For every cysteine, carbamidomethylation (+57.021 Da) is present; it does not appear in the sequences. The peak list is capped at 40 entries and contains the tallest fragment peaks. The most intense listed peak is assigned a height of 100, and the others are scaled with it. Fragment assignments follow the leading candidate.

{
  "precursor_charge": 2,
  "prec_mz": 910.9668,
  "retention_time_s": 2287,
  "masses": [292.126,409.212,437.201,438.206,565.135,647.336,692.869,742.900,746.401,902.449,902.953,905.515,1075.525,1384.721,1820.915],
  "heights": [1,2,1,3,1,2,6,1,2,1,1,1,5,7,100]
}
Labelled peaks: b4 at 437.201; b6 at 647.336; y13^2 at 692.869; b7 at 746.401; p-NH3^2 at 902.449; p-NH3^2 iso1 at 902.953; y10 at 1075.525; y13 at 1384.721; p at 1820.915
Sequence: SSYVPLVANDSAENKAR
P(correct): 60%
Observed mass: 1819.919 Da

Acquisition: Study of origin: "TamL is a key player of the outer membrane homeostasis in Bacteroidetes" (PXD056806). Taxon: Flavobacterium johnsoniae. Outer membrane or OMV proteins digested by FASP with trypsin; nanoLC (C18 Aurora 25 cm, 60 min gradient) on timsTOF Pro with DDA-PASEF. Experimental condition: medium: CYE medium. Peptides were produced with trypsin as the protease. The spectra were recorded on timsTOF Pro.